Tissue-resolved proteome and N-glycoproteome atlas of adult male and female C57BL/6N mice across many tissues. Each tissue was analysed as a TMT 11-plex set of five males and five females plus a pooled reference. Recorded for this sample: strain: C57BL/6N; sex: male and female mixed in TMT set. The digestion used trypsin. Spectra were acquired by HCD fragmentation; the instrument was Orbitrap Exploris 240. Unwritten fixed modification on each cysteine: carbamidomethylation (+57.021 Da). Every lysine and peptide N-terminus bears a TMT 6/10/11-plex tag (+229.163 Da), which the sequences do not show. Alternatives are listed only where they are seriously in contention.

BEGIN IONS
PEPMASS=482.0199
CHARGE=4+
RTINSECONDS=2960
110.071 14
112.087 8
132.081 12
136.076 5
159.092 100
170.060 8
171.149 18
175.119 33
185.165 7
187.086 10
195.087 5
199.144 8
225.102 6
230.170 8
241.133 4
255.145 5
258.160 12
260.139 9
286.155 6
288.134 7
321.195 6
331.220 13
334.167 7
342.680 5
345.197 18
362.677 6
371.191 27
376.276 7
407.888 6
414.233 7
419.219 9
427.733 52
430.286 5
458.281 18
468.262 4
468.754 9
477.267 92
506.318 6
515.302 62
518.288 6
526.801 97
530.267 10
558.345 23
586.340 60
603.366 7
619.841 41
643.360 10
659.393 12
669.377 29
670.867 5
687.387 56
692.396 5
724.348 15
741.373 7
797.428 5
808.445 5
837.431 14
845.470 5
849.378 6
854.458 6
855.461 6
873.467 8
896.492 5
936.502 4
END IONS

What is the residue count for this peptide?
15 residues in total.

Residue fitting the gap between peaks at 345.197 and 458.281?
The peaks are 113.084 apart, matching leucine or isoleucine (L/I) with residue mass 113.084.

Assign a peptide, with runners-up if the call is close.
1) DLGATWVVLGHSERR - 99%

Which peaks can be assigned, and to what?
110.07  imm(H)
112.09  imm(R-NH3)
159.09  imm(W)
171.15  internal VV-CO
175.12  y1
195.09  internal GH
199.14  internal VV
230.17  tag ion
258.16  internal WV-CO
260.14  internal TW-CO
286.16  internal WV
288.13  internal TW
331.22  y2
334.17  y5-NH3^2
342.68  y5^2
345.20  b1
362.68  y6-NH3^2
371.19  y6^2
419.22  y7-NH3^2
427.73  y7^2
430.29  a2
458.28  b2
468.26  y8-H2O^2
468.75  y8-NH3^2
477.27  y8^2
515.30  b3
518.29  y9-NH3^2
526.80  y9^2
530.27  y4-NH3
558.35  a4
586.34  b4
619.84  y10^2
659.39  a5
669.38  b5-H2O
687.39  b5
724.35  y6-NH3
741.37  y6
837.43  y7-NH3
845.47  a6
854.46  y7
855.46  b6-H2O
873.47  b6
936.50  y8-NH3